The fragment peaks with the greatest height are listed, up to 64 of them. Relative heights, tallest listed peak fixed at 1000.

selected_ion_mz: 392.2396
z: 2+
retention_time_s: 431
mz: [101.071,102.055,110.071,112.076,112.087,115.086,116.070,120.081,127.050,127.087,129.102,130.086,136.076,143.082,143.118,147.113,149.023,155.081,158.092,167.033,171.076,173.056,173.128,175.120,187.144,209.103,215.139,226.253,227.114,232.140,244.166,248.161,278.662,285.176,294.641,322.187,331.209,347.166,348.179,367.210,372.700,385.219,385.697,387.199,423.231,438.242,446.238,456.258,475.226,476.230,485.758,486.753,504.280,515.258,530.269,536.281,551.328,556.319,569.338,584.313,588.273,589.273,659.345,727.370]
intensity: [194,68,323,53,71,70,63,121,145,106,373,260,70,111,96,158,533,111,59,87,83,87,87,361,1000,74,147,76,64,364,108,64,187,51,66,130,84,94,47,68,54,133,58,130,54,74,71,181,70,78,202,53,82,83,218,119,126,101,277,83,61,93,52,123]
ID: TLIAHTK
Assignment confidence: very strong, 98%
Close rivals: none
Modifications: none
Chemical formula: C35H62N10O10
Error: -0.5 ppm
Cleavages seen: 5 of 6
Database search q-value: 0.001
Measured neutral mass: 782.465 Da
Order not shown by the fragments: T1-L2
Annotation:
- y1, 147.113
- y2, 248.161
- y3, 385.219
- y4, 456.258
- y5, 569.338
- y5++, 285.176
- b2, 215.139
- y1-H2O, 129.102
- y1-NH3, 130.086
- y3-H2O, 367.210
- y4-H2O, 438.242
- y5-H2O, 551.328
- a2, 187.144
- int(IAH), 322.187
- imm H, 110.071

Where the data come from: The peptides come from proteins digested with trypsin. The instrument was Orbitrap Exploris 480.